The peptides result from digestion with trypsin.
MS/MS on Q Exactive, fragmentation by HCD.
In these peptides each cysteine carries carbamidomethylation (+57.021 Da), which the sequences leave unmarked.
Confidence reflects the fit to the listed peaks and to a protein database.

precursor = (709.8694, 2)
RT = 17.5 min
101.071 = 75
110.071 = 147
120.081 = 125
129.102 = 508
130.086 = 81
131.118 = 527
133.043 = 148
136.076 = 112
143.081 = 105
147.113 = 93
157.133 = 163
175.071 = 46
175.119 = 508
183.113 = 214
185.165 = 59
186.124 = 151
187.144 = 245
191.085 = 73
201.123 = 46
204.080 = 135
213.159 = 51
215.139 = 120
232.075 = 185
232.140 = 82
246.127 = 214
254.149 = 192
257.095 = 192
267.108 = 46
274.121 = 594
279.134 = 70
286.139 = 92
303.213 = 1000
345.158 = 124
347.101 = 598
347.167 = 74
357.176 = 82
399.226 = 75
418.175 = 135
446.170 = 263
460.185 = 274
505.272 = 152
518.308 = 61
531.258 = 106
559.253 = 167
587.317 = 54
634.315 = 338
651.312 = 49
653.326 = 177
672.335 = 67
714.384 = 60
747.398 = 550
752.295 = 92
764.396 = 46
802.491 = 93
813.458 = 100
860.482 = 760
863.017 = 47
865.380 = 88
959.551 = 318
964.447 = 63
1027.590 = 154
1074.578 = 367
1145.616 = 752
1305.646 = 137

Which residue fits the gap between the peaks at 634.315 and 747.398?
They sit 113.083 apart, and that matches leucine or isoleucine (L/I) (residue mass 113.084).

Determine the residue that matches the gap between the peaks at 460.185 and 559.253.
Observed 99.068, residue mass 99.068, matched to valine (V).

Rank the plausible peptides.
VCAEVLIESDKR (prob. 99%)

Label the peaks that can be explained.
y1 175.119
y2 303.213
y4 505.272
y5 634.315
y6 747.398
y7 860.482
y8 959.551
b4 460.185
b5 559.253
b6 672.335
a5 531.258
immonium C(cam) 133.043

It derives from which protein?
Malate dehydrogenase Mdh (mdh, L7VTK5, Thermoclostridium stercorarium), residues 33 to 44.